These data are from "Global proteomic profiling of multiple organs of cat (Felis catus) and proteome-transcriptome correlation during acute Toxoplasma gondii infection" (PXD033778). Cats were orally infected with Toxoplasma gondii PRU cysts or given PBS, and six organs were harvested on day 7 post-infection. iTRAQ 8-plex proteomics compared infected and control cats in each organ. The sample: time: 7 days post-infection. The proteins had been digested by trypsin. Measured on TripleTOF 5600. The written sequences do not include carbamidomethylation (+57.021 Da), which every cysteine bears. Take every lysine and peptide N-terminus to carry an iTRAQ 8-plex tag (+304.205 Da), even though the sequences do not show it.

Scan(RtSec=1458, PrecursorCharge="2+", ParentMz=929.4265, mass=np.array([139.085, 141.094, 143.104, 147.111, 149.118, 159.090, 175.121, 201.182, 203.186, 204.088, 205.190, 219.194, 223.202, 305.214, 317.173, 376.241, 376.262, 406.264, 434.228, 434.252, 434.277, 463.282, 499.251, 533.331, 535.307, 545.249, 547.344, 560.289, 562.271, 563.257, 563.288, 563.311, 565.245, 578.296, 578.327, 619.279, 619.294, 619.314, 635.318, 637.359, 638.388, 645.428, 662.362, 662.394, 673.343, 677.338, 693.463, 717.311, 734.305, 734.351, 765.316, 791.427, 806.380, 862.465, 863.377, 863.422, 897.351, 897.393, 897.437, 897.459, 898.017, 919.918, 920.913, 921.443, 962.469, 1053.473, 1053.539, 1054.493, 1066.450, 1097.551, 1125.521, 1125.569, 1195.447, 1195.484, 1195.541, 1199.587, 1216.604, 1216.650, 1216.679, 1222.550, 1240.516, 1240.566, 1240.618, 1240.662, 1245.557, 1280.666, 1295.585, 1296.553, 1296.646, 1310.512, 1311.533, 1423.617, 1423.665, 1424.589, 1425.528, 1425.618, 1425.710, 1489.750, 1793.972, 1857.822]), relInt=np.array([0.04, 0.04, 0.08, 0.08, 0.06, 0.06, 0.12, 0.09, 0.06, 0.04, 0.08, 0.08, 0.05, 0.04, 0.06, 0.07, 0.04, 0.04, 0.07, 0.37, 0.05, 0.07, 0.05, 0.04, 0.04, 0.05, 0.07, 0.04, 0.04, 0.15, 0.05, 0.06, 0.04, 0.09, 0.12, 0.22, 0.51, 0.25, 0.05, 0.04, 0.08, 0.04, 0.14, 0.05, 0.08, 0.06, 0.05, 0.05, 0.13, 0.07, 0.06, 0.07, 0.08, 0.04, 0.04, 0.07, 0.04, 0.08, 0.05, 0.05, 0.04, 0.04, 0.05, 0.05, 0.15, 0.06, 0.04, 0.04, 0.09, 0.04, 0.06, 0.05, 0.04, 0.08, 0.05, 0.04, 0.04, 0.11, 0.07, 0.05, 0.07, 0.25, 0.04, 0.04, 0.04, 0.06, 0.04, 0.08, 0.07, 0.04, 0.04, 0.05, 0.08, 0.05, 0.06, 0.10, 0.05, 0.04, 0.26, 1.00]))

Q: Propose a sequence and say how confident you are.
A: EENEGVYNGSWGGR, 0.99

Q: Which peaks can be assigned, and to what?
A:
- imm. W, 159.090
- y1, 175.121
- whole tag, 305.214
- a1, 406.264
- b1, 434.252
- a2, 535.307
- y5-NH3, 545.249
- y5, 562.271
- b2, 563.288
- y6, 619.294
- b3, 677.338
- b4, 806.380
- precursor-NH3++, 920.913
- b6, 962.469
- b7, 1125.521
- b8-NH3, 1222.550
- y12, 1295.585

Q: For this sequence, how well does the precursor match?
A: The theoretical m/z is 929.4371, which gives an error of -11.4 ppm.

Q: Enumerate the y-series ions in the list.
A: y1, y5, y6 and y12.

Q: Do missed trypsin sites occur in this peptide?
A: Missed sites: 0.